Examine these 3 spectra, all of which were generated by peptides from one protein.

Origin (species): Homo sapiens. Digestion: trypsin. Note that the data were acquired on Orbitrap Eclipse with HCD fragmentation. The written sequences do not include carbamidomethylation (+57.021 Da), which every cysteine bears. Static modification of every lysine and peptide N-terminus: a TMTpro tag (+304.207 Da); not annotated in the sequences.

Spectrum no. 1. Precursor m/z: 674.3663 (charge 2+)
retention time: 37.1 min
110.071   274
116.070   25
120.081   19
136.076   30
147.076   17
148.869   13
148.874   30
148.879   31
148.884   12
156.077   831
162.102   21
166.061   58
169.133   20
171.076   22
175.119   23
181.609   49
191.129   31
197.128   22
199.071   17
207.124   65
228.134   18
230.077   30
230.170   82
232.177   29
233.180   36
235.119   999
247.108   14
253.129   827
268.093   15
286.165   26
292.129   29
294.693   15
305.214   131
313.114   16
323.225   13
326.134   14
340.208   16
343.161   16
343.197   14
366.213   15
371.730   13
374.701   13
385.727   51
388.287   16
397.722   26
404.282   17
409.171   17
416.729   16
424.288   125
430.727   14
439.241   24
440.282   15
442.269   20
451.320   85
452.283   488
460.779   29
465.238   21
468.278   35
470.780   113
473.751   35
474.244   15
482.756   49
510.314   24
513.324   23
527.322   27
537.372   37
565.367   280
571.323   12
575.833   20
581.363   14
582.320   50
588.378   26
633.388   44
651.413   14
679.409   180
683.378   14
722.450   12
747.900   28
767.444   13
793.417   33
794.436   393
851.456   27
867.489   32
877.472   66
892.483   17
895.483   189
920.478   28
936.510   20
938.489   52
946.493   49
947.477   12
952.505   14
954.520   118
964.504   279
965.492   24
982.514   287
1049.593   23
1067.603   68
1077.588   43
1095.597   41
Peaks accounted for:
y1	156.08
y2	253.13
y3	366.21
b1	452.28
b2	565.37
b3	679.41
b4	794.44
b5	895.48
b6	982.51
b7	1095.60
y2-H2O	235.12
b5-H2O	877.47
b6-H2O	964.50
b6-NH3	965.49
b7-H2O	1077.59
a1	424.29
a2	537.37
a3	651.41
a5	867.49
a6	954.52
a7	1067.60
int(LN)	228.13
int(ND)	230.08
int(LND)	343.16
imm(H)	110.07
imm(F)	120.08
tag ion	305.21
Match: FLNDTSLPH [near certain]

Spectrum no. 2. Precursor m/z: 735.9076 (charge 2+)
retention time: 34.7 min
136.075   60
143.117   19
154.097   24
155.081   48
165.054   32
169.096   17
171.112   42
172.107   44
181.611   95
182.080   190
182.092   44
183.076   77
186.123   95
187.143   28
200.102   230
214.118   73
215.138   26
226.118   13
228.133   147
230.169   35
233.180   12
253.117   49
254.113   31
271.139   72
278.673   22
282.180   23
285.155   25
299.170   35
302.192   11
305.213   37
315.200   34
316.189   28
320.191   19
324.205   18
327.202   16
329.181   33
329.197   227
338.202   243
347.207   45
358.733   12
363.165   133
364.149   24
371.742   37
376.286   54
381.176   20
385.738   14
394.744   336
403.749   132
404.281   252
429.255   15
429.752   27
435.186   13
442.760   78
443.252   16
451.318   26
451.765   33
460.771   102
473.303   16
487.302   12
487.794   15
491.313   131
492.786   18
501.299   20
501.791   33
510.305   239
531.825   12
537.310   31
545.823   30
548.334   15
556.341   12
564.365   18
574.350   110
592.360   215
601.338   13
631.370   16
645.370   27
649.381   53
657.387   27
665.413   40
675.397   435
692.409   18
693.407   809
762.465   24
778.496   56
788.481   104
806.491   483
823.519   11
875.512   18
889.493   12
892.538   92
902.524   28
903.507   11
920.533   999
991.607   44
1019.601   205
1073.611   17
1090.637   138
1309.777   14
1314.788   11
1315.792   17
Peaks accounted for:
y1	182.08
y2	253.12
y3	381.18
b1	404.28
b2	491.31
b3	592.36
b4	693.41
b5	806.49
b6	920.53
b7	1019.60
b8	1090.64
y3-H2O	363.17
y3-NH3	364.15
y4-NH3	435.19
b2-H2O	473.30
b3-H2O	574.35
b4-H2O	675.40
b5-H2O	788.48
b6-H2O	902.52
b6-NH3	903.51
b8-NH3	1073.61
a1	376.29
a3	564.37
a4	665.41
a5	778.50
a6	892.54
a7	991.61
int(VA-CO)	143.12
int(VA)	171.11
int(AQ-CO)	172.11
int(NV-CO)	186.12
int(TL-CO)	187.14
int(AQ)	200.10
int(NV)	214.12
int(TL)	215.14
int(LN)	228.13
int(AQA)	271.14
int(NVA)	285.16
int(VAQ)	299.17
int(LNV)	327.20
int(TLN)	329.18
imm(Y)	136.08
tag ion	305.21
Match: VSTTLNVAQAY [near certain]

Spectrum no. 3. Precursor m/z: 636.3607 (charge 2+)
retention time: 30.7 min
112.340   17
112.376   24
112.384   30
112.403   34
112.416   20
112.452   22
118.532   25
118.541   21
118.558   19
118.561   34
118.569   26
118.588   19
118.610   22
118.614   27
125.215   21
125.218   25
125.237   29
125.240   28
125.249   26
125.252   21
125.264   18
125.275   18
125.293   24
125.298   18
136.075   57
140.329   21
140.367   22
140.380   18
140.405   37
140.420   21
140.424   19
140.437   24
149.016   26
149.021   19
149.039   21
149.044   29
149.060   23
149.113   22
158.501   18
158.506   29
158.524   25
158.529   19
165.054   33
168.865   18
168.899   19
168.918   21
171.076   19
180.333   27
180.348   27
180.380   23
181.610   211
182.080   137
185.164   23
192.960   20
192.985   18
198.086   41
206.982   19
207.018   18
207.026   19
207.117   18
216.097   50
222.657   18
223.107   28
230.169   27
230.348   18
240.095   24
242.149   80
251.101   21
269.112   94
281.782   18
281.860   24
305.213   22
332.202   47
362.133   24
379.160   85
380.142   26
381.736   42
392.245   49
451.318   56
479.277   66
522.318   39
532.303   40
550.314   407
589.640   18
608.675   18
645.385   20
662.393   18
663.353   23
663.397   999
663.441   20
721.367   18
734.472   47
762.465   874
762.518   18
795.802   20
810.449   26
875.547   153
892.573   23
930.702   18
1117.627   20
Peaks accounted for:
y1	182.08
y2	269.11
b1	392.25
b2	479.28
b3	550.31
b4	663.40
b5	762.47
b6	875.55
y2-H2O	251.10
y3-H2O	379.16
y3-NH3	380.14
b3-H2O	532.30
b4-H2O	645.39
a3	522.32
a5	734.47
int(QS-H2O)	198.09
int(QS)	216.10
int(IQ)	242.15
imm(Y)	136.08
tag ion	305.21
Match: SSALVIQSY [near certain]

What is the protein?
Unconventional myosin-Ib (MYO1B, O43795).

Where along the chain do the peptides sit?
VSTTLNVAQAY (336-346), FLNDTSLPH (499-507), SSALVIQSY (752-760).

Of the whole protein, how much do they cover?
Coverage: 29 of 1136 residues, 3%.